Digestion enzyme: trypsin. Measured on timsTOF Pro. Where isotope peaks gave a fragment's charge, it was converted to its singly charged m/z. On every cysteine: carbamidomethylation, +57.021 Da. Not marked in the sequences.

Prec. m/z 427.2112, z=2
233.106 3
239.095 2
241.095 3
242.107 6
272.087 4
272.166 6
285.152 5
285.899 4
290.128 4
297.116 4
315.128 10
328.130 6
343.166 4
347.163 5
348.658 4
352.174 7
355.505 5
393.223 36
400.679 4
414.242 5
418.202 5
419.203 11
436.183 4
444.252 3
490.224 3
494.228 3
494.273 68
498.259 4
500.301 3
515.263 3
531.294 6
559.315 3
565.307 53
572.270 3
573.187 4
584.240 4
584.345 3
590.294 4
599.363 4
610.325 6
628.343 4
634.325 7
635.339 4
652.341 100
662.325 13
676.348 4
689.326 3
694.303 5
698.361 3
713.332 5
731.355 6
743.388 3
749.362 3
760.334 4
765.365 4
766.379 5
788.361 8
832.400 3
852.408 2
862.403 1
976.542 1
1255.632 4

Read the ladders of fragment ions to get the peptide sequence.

The precursor is at m/z 427.2112, its charge is 2+, and its neutral mass is 852.408 Da.

y ions read from the C-terminal end; the starting point is water plus a proton (19.018):
y ion 393.223: +374.205 = a gap (residues unknown)
y ion 494.273: +101.050 = T
y ion 565.307: +71.034 = A
y ion 652.341: +87.034 = S
y ion 766.379: +114.038 = N
End of the y ladder to MH+: 87.04 = S

Partial sequence: SNSAT{374.205}.

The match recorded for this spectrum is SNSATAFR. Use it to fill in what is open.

- AFR: calculated 374.207, observed 374.205
Calculated mass 852.409 Da; observed 852.408 Da.

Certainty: 99%
Peaks accounted for: 272.09: b3-NH3, 393.22: y3, 418.20: p-H2O^2, 494.27: y4, 565.31: y5, 634.33: y6-H2O, 652.34: y6, 749.36: y7-NH3, 766.38: y7